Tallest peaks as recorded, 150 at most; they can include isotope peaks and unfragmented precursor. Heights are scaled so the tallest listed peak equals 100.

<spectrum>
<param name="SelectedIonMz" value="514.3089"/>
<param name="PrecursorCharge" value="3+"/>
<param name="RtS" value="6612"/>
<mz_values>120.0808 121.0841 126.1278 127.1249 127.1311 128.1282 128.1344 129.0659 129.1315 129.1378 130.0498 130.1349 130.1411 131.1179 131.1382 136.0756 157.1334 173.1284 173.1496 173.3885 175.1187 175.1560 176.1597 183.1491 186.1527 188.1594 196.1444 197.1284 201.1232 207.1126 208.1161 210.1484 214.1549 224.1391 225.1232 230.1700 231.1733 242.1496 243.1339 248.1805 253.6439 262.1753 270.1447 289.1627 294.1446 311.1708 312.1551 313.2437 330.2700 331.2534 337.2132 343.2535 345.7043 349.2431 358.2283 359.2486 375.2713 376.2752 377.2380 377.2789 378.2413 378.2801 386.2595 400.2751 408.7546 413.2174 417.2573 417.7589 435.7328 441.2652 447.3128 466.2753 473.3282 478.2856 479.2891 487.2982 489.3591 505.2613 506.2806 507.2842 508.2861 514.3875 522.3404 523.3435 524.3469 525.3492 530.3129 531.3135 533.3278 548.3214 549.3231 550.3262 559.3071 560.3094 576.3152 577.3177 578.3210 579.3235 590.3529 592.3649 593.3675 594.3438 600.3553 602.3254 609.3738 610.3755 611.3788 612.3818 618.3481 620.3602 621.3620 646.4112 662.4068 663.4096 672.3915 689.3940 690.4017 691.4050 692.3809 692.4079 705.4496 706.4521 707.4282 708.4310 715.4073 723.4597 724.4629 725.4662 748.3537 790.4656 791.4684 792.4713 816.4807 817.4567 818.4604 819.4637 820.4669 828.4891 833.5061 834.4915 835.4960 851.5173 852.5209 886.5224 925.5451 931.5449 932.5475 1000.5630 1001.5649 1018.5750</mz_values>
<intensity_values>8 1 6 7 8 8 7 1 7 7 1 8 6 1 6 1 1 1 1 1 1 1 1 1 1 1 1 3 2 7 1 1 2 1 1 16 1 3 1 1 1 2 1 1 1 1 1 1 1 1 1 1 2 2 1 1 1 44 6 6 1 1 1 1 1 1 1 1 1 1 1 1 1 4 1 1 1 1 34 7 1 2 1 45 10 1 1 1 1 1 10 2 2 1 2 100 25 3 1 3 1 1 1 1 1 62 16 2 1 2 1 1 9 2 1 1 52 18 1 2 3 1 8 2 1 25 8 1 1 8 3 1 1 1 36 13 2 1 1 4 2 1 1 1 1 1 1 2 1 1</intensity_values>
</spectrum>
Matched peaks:
| m/z | ion |
|---|---|
| 120.08 | F immonium |
| 121.08 | F immonium 13C |
| 126.13 | reporter |
| 127.12 | reporter |
| 127.13 | reporter |
| 128.13 | reporter |
| 128.13 | reporter |
| 129.13 | reporter |
| 129.14 | reporter |
| 130.13 | reporter |
| 130.14 | reporter |
| 131.14 | reporter |
| 173.13 | internal-LS-CO |
| 201.12 | internal-LS |
| 214.15 | internal-LQ-CO |
| 230.17 | whole tag |
| 231.17 | whole tag 13C |
| 242.15 | internal-LQ |
| 262.18 | y2++ |
| 349.24 | a1 |
| 359.25 | y1-NH3 |
| 376.28 | y1 |
| 377.24 | b1 |
| 377.28 | y1 13C |
| 378.24 | b1 13C |
| 378.28 | y1 13C2 |
| 417.26 | y5-H2O++ |
| 417.76 | y5-H2O++ 13C |
| 478.29 | a2 |
| 479.29 | a2 13C |
| 506.28 | b2 |
| 507.28 | b2 13C |
| 508.29 | b2 13C2 |
| 523.34 | y2 |
| 524.35 | y2 13C |
| 525.35 | y2 13C2 |
| 549.32 | a3 |
| 550.33 | a3 13C |
| 559.31 | b3-H2O |
| 560.31 | b3-H2O 13C |
| 577.32 | b3 |
| 578.32 | b3 13C |
| 579.32 | b3 13C2 |
| 592.36 | y3-H2O |
| 593.37 | y3-H2O 13C |
| 610.38 | y3 |
| 611.38 | y3 13C |
| 612.38 | y3 13C2 |
| 662.41 | a4 |
| 663.41 | a4 13C |
| 672.39 | b4-H2O |
| 690.40 | b4 |
| 691.41 | b4 13C |
| 692.41 | b4 13C2 |
| 705.45 | y4-H2O |
| 706.45 | y4-H2O 13C |
| 723.46 | y4 |
| 724.46 | y4 13C |
| 725.47 | y4 13C2 |
| 790.47 | a5 |
| 791.47 | a5 13C |
| 792.47 | a5 13C2 |
| 818.46 | b5 |
| 819.46 | b5 13C |
| 820.47 | b5 13C2 |
| 833.51 | y5-H2O |
| 834.49 | y5-NH3 |
| 835.50 | y5-NH3 13C |
| 851.52 | y5 |
| 852.52 | y5 13C |
| 931.54 | b6 |
| 932.55 | b6 13C |
| 1000.56 | b7-H2O |
| 1001.56 | b7-H2O 13C |
| 1018.58 | b7 |
Best candidate: (+229.16)-FEALQLSFK(+229.16) (confidence 99%)
Calculated monoisotopic mass: 1539.9067 Da
Error: -1.2 ppm
Explained intensity: 90%
Bond coverage: 8 of 8
Species: Drosophila melanogaster
Residues the ladder does not order: none

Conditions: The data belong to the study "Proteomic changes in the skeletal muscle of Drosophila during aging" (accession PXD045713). Sample organism: Drosophila melanogaster. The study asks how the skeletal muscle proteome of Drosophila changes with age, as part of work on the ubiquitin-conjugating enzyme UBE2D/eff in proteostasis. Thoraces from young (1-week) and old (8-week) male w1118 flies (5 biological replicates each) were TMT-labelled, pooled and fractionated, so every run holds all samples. Conditions of this sample: run type: fraction series; strain: w1118; material: thorax (skeletal muscle), male; mixed conditions: age 1 week and 8 weeks; fraction: 13. The digesting enzyme was trypsin. Fragmentation by HCD; spectra measured on Orbitrap Fusion.